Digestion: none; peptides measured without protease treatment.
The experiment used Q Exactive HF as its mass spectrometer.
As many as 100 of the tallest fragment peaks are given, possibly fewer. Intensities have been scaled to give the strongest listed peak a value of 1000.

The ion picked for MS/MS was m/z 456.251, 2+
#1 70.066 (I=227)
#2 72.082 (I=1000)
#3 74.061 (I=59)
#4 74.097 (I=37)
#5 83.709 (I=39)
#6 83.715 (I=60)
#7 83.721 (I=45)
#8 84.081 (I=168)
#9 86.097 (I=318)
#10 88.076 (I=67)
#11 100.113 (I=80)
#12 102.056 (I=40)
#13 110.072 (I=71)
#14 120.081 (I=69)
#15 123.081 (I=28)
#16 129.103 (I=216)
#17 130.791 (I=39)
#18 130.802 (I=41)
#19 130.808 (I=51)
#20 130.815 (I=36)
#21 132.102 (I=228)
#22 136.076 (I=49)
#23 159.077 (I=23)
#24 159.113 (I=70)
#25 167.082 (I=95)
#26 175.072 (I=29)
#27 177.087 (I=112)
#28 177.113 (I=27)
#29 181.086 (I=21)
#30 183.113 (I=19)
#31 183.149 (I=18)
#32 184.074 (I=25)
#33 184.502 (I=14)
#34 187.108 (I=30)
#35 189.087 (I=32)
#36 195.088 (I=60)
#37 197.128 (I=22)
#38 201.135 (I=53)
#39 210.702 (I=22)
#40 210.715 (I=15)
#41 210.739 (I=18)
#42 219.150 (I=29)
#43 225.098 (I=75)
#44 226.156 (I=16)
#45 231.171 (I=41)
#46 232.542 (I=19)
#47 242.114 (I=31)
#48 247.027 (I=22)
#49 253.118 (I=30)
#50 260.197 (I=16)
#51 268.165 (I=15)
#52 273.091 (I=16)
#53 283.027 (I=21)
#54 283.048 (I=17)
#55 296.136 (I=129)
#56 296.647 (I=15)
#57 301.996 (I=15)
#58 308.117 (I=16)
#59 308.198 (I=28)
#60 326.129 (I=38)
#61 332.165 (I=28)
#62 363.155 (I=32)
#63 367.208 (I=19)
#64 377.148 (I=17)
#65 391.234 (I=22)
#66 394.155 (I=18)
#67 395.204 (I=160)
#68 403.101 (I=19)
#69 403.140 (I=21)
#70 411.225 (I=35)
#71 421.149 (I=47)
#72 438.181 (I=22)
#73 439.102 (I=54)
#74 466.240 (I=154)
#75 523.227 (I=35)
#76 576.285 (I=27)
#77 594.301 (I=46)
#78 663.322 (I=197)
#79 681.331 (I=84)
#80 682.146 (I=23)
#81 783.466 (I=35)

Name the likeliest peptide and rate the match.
{"SHAVAQSVL": 0.99}

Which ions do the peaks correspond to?
132.102 y1, 231.171 y2, 225.098 b2, 296.136 b3, 395.204 b4, 466.240 b5, 594.301 b6, 681.331 b7, 576.285 b6-H2O, 663.322 b7-H2O, 332.165 b7-H2O++, 367.208 a4, 159.113 internal SV-CO, 187.108 internal SV, 72.082 V immonium, 86.097 L/I immonium, 110.072 H immonium

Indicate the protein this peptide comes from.
Sorting nexin-19 (SNX19, Q92543), residues 151 to 159.

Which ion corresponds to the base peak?
At m/z 72.082: V immonium, corresponding to the immonium ion of valine.

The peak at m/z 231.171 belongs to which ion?
m/z 231.171 = y2; the last 2 residues (VL), charge 1+.